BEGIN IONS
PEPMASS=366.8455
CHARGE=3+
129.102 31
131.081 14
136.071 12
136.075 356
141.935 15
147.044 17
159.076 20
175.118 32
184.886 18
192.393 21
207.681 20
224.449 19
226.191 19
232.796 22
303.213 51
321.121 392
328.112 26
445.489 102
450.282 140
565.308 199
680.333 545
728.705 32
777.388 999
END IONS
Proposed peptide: YGTPDDFKR (near certain, 99%)
Chemical formula: C49H71N13O16
Monoisotopic mass: 1097.5142 Da
Precursor mass error: +0.5 ppm
Explained intensity: 77%
Bonds covered: 6 of 8
Measured neutral mass: 1097.515 Da
Order not fixed by the main ion series: Y1-T3
Fragment ions:
- 131.081: GT-28 internal
- 136.075: Y immonium
- 159.076: GT internal
- 175.118: y1
- 303.213: y2
- 328.112: PDD internal
- 450.282: y3
- 565.308: y4
- 680.333: y5
- 777.388: y6

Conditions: Source species: Arabidopsis thaliana. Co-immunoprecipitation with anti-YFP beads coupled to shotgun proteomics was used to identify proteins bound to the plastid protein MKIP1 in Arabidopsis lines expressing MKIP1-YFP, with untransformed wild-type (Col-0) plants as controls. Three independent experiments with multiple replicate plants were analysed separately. The sample: strain: Col-0; extract: anti-YFP co-immunoprecipitate. For digestion, trypsin was used. Data acquired on Q Exactive. Processing: isotope clusters collapsed and converted to charge 1; other peaks left as measured.